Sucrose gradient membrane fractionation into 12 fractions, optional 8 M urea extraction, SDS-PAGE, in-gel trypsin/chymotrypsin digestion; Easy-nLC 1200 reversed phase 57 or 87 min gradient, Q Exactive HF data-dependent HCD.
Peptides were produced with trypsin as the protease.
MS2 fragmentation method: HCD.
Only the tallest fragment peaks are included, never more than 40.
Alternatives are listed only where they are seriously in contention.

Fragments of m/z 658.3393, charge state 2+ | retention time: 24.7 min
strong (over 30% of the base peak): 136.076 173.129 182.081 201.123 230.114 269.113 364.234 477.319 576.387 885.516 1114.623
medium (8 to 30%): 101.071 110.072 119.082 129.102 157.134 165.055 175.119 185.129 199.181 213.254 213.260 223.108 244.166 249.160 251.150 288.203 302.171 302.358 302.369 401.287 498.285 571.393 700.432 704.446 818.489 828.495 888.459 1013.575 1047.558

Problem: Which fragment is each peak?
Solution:
101.07 → immonium Q
110.07 → immonium H
136.08 → immonium Y
182.08 → y1+
199.18 → a2+
269.11 → y2+
364.23 → b3+
477.32 → b4+
576.39 → b5+
704.45 → b6+
818.49 → b7+
1047.56 → b9+

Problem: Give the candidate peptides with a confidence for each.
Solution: IIHIVQNNDSY, 0.99

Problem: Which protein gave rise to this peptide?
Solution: LysM peptidoglycan-binding domain-containing protein (JBJ86_02200, A0AAN5PEJ2), residues 381 to 391; the same sequence is also encoded elsewhere (other genes: 5).

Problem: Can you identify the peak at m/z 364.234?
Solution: The identity of the m/z 364.234 peak is b3+: the first 3 residues (IIH), charge 1+.